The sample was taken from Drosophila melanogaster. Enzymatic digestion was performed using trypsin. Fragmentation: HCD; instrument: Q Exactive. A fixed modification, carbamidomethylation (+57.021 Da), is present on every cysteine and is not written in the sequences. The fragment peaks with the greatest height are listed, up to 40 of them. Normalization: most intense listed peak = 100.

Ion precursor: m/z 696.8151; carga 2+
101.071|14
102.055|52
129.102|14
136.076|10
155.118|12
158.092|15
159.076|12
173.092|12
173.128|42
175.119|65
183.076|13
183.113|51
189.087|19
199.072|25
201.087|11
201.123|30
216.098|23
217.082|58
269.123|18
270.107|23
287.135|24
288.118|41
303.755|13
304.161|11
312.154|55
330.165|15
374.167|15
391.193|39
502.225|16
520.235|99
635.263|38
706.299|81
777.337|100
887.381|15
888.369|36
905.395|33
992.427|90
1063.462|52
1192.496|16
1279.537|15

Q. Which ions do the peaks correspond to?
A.
y1+	175.119
y2+	304.161
y3+	391.193
y4+	520.235
y5+	635.263
y6+	706.299
y7+	777.337
y8+	905.395
y9+	992.427
y10+	1063.462
y11+	1192.496
y12+	1279.537
b2+	201.123
b3+	330.165
y1-NH3+	158.092
y2-NH3+	287.135
y3-NH3+	374.167
y4-H2O+	502.225
y8-H2O+	887.381
y8-NH3+	888.369
b2-H2O+	183.113
b3-H2O+	312.154
a2+	173.128
int(AS)	159.076
int(EA-CO)	173.092
int(EA-H2O)	183.076
int(SE-CO)	189.087
int(SE-H2O)	199.072
int(EA)	201.087
int(SQ)	216.098
int(SE)	217.082
int(SEA-H2O)	270.107
int(SEA)	288.118
imm Q	101.071
imm E	102.055

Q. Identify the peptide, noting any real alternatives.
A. {"LSEASQAADESER": "secure, 99%"}